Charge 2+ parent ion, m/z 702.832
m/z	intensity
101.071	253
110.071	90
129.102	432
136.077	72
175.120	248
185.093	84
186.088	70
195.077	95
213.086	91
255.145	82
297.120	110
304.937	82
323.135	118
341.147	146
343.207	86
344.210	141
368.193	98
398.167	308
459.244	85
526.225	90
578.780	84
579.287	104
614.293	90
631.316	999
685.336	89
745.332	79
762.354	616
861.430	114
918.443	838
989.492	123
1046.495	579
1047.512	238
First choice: ETQGAGVMPNGTSR (very high, 99%)
PTMs: none
Elemental formula: C55H93N19O22S
Calculated monoisotopic mass: 1403.6463 Da
Explained intensity: 70%
From protein: S-(hydroxymethyl)glutathione dehydrogenase (DPMN_032745, A0A9D4M778)
Residues: 118-131
Species: Dreissena polymorpha
Precursor neutral mass: 1403.649 Da
Explained peaks: 631.316 y6, 918.443 y9, 762.354 y7, 1046.495 y11, 398.167 b4-H2O, 101.071 immonium Q, 175.120 y1, 341.147 b3-H2O, 989.492 y10, 861.430 y8, 213.086 b2-H2O, 614.293 y6-NH3, 526.225 b6-H2O, 578.780 y12-H2O++, 745.332 y7-NH3, 186.088 QG internal

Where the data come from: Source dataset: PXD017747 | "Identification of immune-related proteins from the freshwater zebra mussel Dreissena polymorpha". Organism of origin: Dreissena polymorpha. Digestion was done with trypsin. Spectra from Q Exactive HF.